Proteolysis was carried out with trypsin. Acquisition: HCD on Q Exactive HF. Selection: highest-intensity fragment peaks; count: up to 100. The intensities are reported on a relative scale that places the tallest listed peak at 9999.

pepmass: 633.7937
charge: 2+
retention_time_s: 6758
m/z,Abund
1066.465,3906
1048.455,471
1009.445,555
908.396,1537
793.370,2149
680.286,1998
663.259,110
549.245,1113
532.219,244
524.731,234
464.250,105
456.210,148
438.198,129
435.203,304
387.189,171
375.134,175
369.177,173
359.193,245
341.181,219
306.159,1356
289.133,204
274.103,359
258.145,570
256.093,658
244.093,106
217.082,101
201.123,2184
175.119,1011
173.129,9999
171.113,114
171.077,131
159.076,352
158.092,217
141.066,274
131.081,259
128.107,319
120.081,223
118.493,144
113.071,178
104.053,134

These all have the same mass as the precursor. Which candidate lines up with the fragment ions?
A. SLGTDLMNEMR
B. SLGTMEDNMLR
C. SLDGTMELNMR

(A)
Count the b and y ions that match: 12 for A, 7 for B and 5 for C.

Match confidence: 0.99
Peak identities: a2 (173.129) | y9 (1066.465) | b2 (201.123) | y6 (793.370) | y5 (680.286) | y7 (908.396) | y2 (306.159) | y4 (549.245) | y1 (175.119) | internal-GTD-H2O (256.093) | b3 (258.145) | y8 (1009.445) | y9-H2O (1048.455) | internal-GTD (274.103) | internal-GT (159.076) | y3 (435.203) | internal-GT-H2O (141.066) | internal-GT-CO (131.081) | b4 (359.193) | y4-NH3 (532.219) | y9-H2O++ (524.731) | b4-H2O (341.181) | y1-NH3 (158.092) | y2-NH3 (289.133) | internal-MNE (375.134) | internal-LGTD (387.189) | b5-H2O (456.210) | imm M (104.053) | internal-LG (171.113) | y5-NH3 (663.259) | internal-NE (244.093) | internal-TD (217.082)